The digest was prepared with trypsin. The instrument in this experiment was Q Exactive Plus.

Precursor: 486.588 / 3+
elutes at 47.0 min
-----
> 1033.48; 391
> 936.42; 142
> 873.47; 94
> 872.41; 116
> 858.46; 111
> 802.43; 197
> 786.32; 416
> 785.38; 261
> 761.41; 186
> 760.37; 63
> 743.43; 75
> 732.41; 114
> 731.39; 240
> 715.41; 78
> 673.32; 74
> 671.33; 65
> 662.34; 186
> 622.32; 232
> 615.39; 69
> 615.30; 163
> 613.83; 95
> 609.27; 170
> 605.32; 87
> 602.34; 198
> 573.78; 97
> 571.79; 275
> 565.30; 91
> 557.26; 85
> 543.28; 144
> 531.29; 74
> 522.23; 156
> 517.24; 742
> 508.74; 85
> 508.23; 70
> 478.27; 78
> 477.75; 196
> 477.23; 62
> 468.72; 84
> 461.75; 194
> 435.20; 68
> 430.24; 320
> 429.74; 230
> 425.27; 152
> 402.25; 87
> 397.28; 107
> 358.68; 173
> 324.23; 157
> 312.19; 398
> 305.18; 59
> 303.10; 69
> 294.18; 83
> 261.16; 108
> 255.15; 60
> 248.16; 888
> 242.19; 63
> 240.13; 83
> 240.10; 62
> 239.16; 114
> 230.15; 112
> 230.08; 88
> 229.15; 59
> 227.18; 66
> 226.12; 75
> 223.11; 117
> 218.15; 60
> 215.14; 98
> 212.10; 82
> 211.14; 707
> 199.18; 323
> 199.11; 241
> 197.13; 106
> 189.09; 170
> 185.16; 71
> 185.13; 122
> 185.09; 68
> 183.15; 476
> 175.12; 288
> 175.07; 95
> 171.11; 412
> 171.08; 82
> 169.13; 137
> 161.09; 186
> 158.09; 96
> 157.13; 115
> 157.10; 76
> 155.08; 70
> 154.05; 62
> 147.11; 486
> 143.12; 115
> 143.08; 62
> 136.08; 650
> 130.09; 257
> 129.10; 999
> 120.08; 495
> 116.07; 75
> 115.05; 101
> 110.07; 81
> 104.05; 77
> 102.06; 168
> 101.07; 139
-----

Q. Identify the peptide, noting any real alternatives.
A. TPLIPSDEKNDTK
P(correct): 99%

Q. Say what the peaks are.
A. 102.06: E immonium; 116.07: y2-NH3²⁺; 129.10: y1-H2O; 130.09: y1-NH3; 147.11: y1; 171.11: a2; 199.11: b2; 230.15: y2-H2O; 248.16: y2; 294.18: b3-H2O; 312.19: b3; 324.23: internal PLI; 358.68: y6-H2O²⁺; 397.28: a4; 425.27: b4; 468.72: y8²⁺; 477.23: y4; 508.23: y9-H2O²⁺; 508.74: y9-NH3²⁺; 517.24: y9²⁺; 557.26: internal PSDEK; 573.78: y10²⁺; 605.32: y5; 936.42: y8; 1033.48: y9